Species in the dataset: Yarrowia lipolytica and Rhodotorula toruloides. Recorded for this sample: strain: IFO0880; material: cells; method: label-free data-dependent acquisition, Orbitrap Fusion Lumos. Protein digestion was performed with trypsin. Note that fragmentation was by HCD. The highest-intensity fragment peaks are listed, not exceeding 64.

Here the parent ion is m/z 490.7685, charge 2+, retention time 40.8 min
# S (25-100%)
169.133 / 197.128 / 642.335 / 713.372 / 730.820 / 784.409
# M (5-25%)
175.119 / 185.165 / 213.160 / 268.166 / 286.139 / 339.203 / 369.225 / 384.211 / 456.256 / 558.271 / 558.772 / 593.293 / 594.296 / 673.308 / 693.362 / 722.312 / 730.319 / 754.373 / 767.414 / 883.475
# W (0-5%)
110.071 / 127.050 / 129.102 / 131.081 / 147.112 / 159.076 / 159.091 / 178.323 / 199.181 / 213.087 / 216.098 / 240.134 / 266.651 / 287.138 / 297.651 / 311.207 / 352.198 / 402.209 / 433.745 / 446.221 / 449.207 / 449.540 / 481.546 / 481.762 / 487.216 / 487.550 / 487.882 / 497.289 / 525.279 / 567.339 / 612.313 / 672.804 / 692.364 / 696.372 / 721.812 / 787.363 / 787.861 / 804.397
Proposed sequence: PVAAWSPPR 99%
Monoisotopic mass: 979.5240 Da
Intensity explained: 59%
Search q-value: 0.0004
Observed mass: 979.522 Da
Residues the ladder does not order: none
Fragment annotation: y(1) (175.119); y(3) (369.225); y(4) (456.256); y(5) (642.335); y(6) (713.372); y(7) (784.409); y(8) (883.475); b(2) (197.128); b(3) (268.166); b(4) (339.203); b(5) (525.279); b(6) (612.313); y(3)-NH3 (352.198); a(2) (169.133); a(4) (311.207); a(5) (497.289); precursor-H2O++ (481.762); imm. W (159.091)